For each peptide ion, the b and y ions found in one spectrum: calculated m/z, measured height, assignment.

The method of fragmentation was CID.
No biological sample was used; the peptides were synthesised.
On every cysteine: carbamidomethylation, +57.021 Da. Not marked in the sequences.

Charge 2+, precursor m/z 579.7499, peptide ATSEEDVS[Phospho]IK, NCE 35
173.0921	11	b2
260.1241	3	b3
389.1667	9	b4
427.1952	77	y3
493.7076	53	y8²⁺
518.2093	9	b5
526.2637	21	y4
544.2314	26	y9²⁺
633.2362	9	b6
641.2906	22	y5
732.3046	34	b7
770.3332	27	y6
899.3030	14	b8
986.4078	100	y8
1012.3871	3	b9

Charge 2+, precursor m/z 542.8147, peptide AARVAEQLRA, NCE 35
299.1826	4	b3
359.2401	1	y3
398.2510	2	b4
469.2881	4	b5
471.7776	4	y8²⁺
487.2987	11	y4
498.2909	13	b9²⁺
507.2962	100	y9²⁺
598.3307	13	b6
616.3413	5	y5
687.3784	10	y6
726.3893	9	b7
786.4468	10	y7
839.4734	5	b8

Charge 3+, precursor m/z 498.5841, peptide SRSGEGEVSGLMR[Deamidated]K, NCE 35
147.1128	2	y1
244.1404	3	b2
259.1219	4	b5²⁺
274.6649	2	y4²⁺
287.6326	4	b6²⁺
303.1756	5	y5²⁺
304.1979	6	y2
346.6916	16	y6²⁺
352.1539	15	b7²⁺
388.1939	23	b4
396.2258	16	y7²⁺
401.6881	88	b8²⁺
435.2384	24	y3
445.2041	66	b9²⁺
460.7471	8	y8²⁺
473.7149	19	b10²⁺
489.2579	100	y9²⁺
517.2365	5	b5
530.2569	27	b11²⁺
548.3225	84	y4
553.7792	2	y10²⁺
574.2579	2	b6
582.2899	3	y11²⁺
595.7772	14	b12²⁺
605.3439	30	y5
625.8059	8	y12²⁺
674.3197	25	b13²⁺
692.3760	31	y6
703.3005	25	b7
703.8564	7	y13²⁺
791.4444	6	y7
802.3690	12	b8
889.4010	1	b9
946.4225	1	b10

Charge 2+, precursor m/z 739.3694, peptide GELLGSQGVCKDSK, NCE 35
234.1448	27	y2
300.1554	25	b3
349.1718	13	y3
413.2395	6	b4
470.2609	2	b5
477.2667	6	y4
504.7426	2	y9²⁺
533.2533	14	y10²⁺
557.2930	3	b6
589.7953	40	y11²⁺
637.2974	48	y5
646.3373	71	y12²⁺
666.3167	3	b13²⁺
685.3515	5	b7
710.8586	5	y13²⁺
793.3873	54	y7
841.4414	8	b9
921.4459	10	y8
1001.4720	5	b10
1008.4778	30	y9
1065.4994	100	y10
1129.5670	5	b11
1178.5834	16	y11
1244.5940	95	b12
1291.6675	3	y12
1331.6260	14	b13

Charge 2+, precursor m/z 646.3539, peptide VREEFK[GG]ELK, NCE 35
256.1768	5	b2
260.1969	31	y2
385.2194	4	b3
389.2395	6	y3
389.7265	1	y5²⁺
452.2378	6	b6²⁺
514.2620	28	b4
516.7591	14	b7²⁺
573.3011	17	b8²⁺
596.8196	7	y8²⁺
631.3774	11	y4
661.3304	27	b5
778.4457	20	y5
903.4683	29	b6
907.4883	5	y6
1032.5109	100	b7
1036.5310	13	y7
1145.5950	60	b8

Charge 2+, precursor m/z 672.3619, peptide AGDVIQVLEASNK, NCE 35
244.0928	13	b3
261.1557	9	y2
331.1794	1	y6²⁺
343.1612	23	b4
348.1878	26	y3
419.2249	39	y4
456.2453	39	b5
501.2849	2	y9²⁺
548.2675	68	y5
550.8192	2	y10²⁺
584.3038	22	b6
608.3326	4	y11²⁺
636.8433	3	y12²⁺
661.3515	63	y6
683.3723	26	b7
760.4199	49	y7
796.4564	51	b8
888.4785	100	y8
925.4989	37	b9
996.5360	33	b10
1001.5626	63	y9
1083.5681	15	b11
1100.6310	5	y10
1197.6110	4	b12
1215.6580	1	y11

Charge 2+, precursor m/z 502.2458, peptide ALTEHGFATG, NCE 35
177.0870	18	y2
185.1284	9	b2
248.1241	13	y3
286.1761	7	b3
378.6874	2	b7²⁺
395.1925	2	y4
410.1852	9	y8²⁺
414.2060	7	b8²⁺
415.2187	4	b4
452.2140	4	y5
464.7298	100	b9²⁺
466.7273	9	y9²⁺
552.2776	4	b5
589.2729	4	y6
718.3155	4	y7
756.3675	47	b7
819.3632	36	y8
827.4046	69	b8

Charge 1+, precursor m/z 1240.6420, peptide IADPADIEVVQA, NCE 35
397.2082	1	b4
583.2722	3	b6
658.3770	1	y6
696.3563	11	b7
825.3989	15	b8
924.4673	59	b9
941.4938	9	y9
1023.5357	100	b10
1056.5208	2	y10
1151.5942	57	b11

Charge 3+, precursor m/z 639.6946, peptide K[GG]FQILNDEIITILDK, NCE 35
244.6576	3	y4²⁺
262.1397	10	y2
351.7234	4	y6²⁺
372.7238	4	b5²⁺
375.2238	14	y3
390.2136	5	b2
408.2655	7	y7²⁺
429.7452	5	b6²⁺
472.7868	4	y8²⁺
487.2587	14	b7²⁺
488.3079	21	y4
518.2722	7	b3
530.3002	5	y9²⁺
551.7800	42	b8²⁺
587.3217	12	y10²⁺
589.3555	53	y5
608.3220	80	b9²⁺
631.3562	15	b4
664.8641	24	b10²⁺
700.4058	5	y12²⁺
702.4396	100	y6
715.3879	20	b11²⁺
744.4403	19	b5
764.4351	5	y13²⁺
771.9299	11	b12²⁺
815.5237	33	y7
828.4720	8	b13²⁺
858.4832	7	b6
885.9855	6	b14²⁺
944.5663	9	y8
973.5101	4	b7
1059.5933	7	y9
1102.5527	8	b8
1173.6361	6	y10
1215.6368	5	b9